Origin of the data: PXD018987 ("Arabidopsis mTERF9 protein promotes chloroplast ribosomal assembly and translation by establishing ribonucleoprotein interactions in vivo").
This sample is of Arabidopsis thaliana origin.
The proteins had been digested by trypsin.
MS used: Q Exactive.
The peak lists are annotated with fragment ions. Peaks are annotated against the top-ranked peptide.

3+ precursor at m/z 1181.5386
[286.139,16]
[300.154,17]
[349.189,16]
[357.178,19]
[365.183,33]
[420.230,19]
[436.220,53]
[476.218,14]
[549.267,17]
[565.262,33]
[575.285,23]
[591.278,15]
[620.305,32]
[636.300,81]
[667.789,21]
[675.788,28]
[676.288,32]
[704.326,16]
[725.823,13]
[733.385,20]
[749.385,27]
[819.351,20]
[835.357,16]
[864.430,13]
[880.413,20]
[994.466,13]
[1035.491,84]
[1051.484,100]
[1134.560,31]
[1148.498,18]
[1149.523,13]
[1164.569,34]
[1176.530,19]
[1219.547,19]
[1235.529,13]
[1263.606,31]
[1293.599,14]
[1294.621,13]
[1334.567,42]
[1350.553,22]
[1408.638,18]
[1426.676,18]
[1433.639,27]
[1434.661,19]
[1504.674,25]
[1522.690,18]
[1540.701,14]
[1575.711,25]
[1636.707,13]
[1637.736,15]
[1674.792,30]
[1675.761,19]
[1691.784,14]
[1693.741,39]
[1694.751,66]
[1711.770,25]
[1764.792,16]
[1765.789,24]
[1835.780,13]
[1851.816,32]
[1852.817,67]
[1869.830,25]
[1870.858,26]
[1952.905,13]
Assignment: no confident match
Measured neutral mass: 3541.594 Da